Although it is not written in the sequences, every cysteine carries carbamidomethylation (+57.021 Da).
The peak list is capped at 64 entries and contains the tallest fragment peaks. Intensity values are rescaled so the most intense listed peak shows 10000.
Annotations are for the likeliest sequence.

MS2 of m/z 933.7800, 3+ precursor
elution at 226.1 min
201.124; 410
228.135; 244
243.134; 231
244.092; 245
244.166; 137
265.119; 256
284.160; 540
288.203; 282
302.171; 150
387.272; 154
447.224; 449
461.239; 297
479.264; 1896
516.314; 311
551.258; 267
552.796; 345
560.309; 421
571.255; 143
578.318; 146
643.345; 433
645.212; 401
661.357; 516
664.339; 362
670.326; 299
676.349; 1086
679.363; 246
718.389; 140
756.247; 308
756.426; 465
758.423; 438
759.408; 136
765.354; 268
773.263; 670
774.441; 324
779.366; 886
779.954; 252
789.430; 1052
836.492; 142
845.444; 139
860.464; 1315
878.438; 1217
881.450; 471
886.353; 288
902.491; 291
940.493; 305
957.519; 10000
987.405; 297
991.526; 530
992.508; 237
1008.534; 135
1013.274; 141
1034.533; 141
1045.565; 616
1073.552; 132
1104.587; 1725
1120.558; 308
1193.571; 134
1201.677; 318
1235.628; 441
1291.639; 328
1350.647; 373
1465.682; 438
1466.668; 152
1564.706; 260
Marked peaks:
  288.20 y2 +LR
  387.27 y3 +V
  516.31 y4 +E
  676.35 y5 +C
  789.43 y6 +L
  860.46 y7 +A
  957.52 y8 +P
  479.26 y8(2+)
  1104.59 y9 +F
  552.80 y9(2+)
  1235.63 y10 +M
  1350.65 y11 +D
  1465.68 y12 +D
  201.12 b2 +TV
  302.17 b3 +T
  578.32 b5 +YL
  679.36 b6 +T
  1564.71 b14
  940.49 y8-NH3
  284.16 b3-H2O
  447.22 b4-H2O
  560.31 b5-H2O
  661.36 b6-H2O
  774.44 b7-H2O
  902.49 b8-H2O
  244.09 DQ internal
  265.12 TY internal
  571.26 PALCE internal
  670.33 PALCEV internal
First choice: TVTYLTLQGNDQDDMFPALCEVLR
Probability: 0.99
Modified residues: only the fixed ones
Elemental formula: C121H191N31O41S2
Theoretical neutral mass: 2798.3255 Da
Precursor mass error: -2.6 ppm
Precursor neutral mass: 2798.318 Da
Residues the ladder does not order: T1-V2, Y4-L5, L7-Q12, L23-R24

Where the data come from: Sampled organism(s): Homo sapiens. Sample details: strain: OVISE; material: cultured cells; genotype: ARID1A mutant with tet-inducible wild-type ARID1A; treatment: doxycycline (ARID1A induction); dose: 1 µg/ml; time: 96 h; medium: RPMI 1640 with 10% fetal calf serum. Proteins were subjected to digestion with trypsin. Spectra were acquired by HCD fragmentation.